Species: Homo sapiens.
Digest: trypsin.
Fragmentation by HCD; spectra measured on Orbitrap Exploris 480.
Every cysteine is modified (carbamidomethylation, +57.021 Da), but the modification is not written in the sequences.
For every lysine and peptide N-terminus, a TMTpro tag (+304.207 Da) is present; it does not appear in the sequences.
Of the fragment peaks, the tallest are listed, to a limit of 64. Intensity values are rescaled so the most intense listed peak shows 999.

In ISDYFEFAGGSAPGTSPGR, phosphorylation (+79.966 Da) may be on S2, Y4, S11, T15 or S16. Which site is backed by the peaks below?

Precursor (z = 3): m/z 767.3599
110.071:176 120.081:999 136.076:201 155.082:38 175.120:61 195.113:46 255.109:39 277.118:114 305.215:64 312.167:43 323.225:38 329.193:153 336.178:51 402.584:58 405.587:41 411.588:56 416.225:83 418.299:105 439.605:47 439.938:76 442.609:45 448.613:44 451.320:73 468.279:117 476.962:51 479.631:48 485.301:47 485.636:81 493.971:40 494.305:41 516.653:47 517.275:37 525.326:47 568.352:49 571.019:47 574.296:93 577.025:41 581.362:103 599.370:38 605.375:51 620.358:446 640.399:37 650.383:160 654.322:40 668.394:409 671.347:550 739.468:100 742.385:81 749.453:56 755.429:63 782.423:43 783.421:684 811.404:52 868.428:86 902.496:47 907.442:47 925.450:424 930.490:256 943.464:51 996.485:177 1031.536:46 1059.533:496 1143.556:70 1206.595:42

Result: site S11, ISDYFEFAGGS[+79.9663]APGTSPGR. y6 at 574.296, y7 at 671.347 and y8 at 742.385 can be explained by S11 but not by T15. Ion evidence (y4 at 416.225, y6 at 574.296 and y7 at 671.347) fits S11, not S16. Supporting ion data: b4 at 783.421, b5 at 930.490 and b6 at 1059.533. Fit: S11, not Y4.

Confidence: 0.99
Assigned peaks: y1 (175.120), y3 (329.193), y4 (416.225), y5 (517.275), y6 (574.296), y7 (671.347), y7++ (336.178), y8 (742.385), b1 (418.299), b3 (620.358), b4 (783.421), b5 (930.490), b6 (1059.533), b7 (1206.595), y3-NH3 (312.167), y7-NH3 (654.322), y9-H3PO4 (811.404), y10-H3PO4 (868.428), y11-H3PO4 (925.450), y12-H3PO4 (996.485), y13-H3PO4 (1143.556), a4 (755.429), a5 (902.496), a6 (1031.536), PG internal (155.082), FE internal (277.118), immonium F (120.081), immonium Y (136.076), tag ion (305.215)